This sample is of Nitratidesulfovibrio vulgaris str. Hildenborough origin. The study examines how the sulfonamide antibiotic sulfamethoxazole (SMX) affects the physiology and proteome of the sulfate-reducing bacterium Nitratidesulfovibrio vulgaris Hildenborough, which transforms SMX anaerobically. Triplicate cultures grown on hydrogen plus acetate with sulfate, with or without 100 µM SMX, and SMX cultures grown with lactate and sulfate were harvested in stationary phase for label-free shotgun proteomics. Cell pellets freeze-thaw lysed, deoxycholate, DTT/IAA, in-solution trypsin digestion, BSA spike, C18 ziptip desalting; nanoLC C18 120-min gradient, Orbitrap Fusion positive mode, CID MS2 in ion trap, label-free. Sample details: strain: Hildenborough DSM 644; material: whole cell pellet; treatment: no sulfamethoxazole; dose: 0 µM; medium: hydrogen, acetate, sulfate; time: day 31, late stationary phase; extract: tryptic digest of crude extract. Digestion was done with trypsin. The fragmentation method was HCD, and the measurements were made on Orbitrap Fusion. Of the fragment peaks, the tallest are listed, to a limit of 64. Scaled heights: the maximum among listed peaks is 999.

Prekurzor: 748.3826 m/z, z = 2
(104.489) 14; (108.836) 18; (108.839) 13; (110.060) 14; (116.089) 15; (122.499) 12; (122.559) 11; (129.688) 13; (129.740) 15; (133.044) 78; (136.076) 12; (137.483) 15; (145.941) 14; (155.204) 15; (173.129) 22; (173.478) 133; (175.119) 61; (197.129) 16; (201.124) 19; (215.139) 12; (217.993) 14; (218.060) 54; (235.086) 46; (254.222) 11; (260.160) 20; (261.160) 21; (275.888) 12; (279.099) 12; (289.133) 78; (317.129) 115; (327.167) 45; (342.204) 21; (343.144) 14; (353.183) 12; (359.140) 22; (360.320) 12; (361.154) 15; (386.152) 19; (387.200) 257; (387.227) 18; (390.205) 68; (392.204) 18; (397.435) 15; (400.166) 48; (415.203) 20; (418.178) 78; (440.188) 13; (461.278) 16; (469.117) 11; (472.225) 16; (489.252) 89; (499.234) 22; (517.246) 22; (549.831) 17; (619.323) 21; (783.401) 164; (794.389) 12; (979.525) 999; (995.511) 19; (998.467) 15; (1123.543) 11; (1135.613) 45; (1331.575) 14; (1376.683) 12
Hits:
* SLC[Carbamidomethyl]GVPVPAIDPDR 99%
Chemical formula: C64H106N18O21S
Error: +0.4 ppm
Share of listed intensity explained: 69%
Backbone bonds with an ion: 7 of 13
From protein: Iron-sulfur cluster-binding/ATPase domain protein (DVU_2104, Q72A93)
Location: 56-69
Taxon: Nitratidesulfovibrio vulgaris
Observed mass: 1494.751 Da
Order taken from the database: S1-L2, P6-V7, P8-D11, P12-D13
Annotation:
979.525 y9+
387.200 y3+
783.401 y7+
317.129 int. C[Carbamidomethyl]GV
489.252 a5+
133.044 imm. C(cam)
418.178 b4+
175.119 y1+
218.060 int. C[Carbamidomethyl]G
400.166 b4-H2O+
1135.613 y11+
499.234 b5-H2O+
517.246 b5+
173.129 a2+
201.124 b2+
392.204 y7++
197.129 int. VP
361.154 b3+
343.144 b3-H2O+